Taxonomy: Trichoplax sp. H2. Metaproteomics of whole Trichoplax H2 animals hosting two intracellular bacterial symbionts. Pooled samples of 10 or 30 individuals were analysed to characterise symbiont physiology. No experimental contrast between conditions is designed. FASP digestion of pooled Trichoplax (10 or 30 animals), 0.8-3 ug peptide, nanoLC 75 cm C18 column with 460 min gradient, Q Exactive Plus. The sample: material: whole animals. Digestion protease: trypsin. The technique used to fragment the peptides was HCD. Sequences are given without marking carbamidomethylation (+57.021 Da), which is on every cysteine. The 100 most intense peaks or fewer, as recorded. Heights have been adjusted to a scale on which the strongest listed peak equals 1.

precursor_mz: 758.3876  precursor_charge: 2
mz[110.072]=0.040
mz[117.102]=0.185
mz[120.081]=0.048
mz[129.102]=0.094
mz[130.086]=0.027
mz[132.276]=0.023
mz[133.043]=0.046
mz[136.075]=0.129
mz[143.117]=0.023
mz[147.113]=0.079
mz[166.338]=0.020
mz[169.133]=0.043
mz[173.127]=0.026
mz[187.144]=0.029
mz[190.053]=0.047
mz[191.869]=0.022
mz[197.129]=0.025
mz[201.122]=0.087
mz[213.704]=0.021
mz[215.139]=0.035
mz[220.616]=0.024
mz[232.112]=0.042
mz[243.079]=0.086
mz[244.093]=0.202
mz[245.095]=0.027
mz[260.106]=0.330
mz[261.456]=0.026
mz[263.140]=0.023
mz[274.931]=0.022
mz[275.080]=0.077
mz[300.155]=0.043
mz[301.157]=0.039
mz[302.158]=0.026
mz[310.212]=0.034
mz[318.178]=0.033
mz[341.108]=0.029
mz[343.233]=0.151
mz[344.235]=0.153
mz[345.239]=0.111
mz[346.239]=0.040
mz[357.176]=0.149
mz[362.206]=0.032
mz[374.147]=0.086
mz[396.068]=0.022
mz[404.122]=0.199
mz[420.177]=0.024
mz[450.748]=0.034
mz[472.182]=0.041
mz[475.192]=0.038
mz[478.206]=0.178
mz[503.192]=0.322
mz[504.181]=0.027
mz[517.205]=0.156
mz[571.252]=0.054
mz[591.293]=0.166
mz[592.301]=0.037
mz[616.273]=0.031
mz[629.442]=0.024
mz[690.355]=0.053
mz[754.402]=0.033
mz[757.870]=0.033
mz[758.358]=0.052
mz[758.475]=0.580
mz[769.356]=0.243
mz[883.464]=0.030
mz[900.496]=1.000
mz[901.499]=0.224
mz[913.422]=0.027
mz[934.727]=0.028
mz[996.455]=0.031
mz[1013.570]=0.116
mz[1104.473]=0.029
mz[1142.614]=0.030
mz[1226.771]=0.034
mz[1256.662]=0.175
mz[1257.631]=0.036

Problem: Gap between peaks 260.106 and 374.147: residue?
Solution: A residue mass of 114.043, that of asparagine (N), matches the observed gap of 114.041.

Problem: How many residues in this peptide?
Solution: Number of residues: 13.

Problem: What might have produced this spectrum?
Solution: {"VCNEIPIVLCGNK": 0.99}

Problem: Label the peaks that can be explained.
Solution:
m/z 129.102: y1-H2O
m/z 130.086: y1-NH3
m/z 133.043: imm C(cam)
m/z 147.113: y1
m/z 232.112: a2
m/z 244.093: int. NE
m/z 245.095: int. NE M+1
m/z 260.106: b2
m/z 275.080: int. CN
m/z 310.212: int. PIV
m/z 318.178: y3
m/z 357.176: int. NEI
m/z 374.147: b3
m/z 404.122: int. CNE
m/z 450.748: y8²⁺
m/z 475.192: a4
m/z 478.206: y4
m/z 503.192: b4
m/z 517.205: int. CNEI
m/z 591.293: y5
m/z 592.301: y5 M+1
m/z 616.273: b5
m/z 690.355: y6
m/z 883.464: y8-NH3
m/z 900.496: y8
m/z 901.499: y8 M+1
m/z 1013.570: y9
m/z 1142.614: y10
m/z 1256.662: y11

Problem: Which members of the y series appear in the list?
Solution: y1, y3, y4, y5, y6, y8, y9, y10 and y11.

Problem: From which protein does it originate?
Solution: GTP-binding nuclear protein (TRIADDRAFT_50649, B3S4L7, Trichoplax adhaerens), residues 115 to 127; number of other genes with the same peptide: 1.

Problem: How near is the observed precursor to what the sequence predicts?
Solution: Calculated m/z: 758.3865; error: +1.4 ppm.